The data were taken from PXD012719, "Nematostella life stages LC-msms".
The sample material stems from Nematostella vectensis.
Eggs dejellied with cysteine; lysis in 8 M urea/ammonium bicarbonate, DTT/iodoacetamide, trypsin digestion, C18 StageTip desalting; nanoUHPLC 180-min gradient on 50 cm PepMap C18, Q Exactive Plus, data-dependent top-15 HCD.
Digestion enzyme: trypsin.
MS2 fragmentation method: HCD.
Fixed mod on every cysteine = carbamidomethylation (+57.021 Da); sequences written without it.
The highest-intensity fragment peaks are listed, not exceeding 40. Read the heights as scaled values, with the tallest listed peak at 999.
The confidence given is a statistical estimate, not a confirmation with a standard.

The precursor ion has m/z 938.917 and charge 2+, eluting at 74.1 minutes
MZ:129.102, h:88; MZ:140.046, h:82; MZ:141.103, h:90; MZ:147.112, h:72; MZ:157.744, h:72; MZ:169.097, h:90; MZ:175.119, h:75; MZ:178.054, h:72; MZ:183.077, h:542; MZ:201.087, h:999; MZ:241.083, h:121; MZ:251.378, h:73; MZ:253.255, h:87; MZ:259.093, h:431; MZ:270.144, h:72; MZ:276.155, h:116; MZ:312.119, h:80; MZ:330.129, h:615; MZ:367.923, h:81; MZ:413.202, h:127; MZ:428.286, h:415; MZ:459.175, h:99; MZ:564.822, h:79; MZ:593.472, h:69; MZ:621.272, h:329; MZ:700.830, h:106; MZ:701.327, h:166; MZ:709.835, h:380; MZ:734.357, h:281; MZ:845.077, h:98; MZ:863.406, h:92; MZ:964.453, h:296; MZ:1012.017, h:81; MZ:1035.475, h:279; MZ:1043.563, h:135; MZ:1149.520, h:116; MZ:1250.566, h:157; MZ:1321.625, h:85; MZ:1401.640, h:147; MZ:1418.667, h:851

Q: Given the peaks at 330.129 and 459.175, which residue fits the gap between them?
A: Delta = 129.046; match: glutamate (E) (residue mass 129.043).

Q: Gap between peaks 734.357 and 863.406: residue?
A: Difference 129.049, in line with glutamate (E) (residue mass 129.043).

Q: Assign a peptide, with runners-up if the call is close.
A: (+42.01)-SAEEPATNATELSEEEK (prob. 99%)

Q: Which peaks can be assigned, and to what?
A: 147.112 [y1+], 276.155 [y2+], 621.272 [y5+], 734.357 [y6+], 863.406 [y7+], 964.453 [y8+], 1035.475 [y9+], 1149.520 [y10+], 1250.566 [y11+], 1321.625 [y12+], 1418.667 [y13+], 709.835 [y13++], 201.087 [b2+], 330.129 [b3+], 459.175 [b4+], 129.102 [y1-H2O+], 1401.640 [y13-NH3+], 700.830 [y13-H2O++], 701.327 [y13-NH3++], 183.077 [b2-H2O+], 312.119 [b3-H2O+], 141.103 [internal PA-CO], 169.097 [internal PA], 241.083 [internal EE-H2O], 259.093 [internal EE], 270.144 [internal PAT]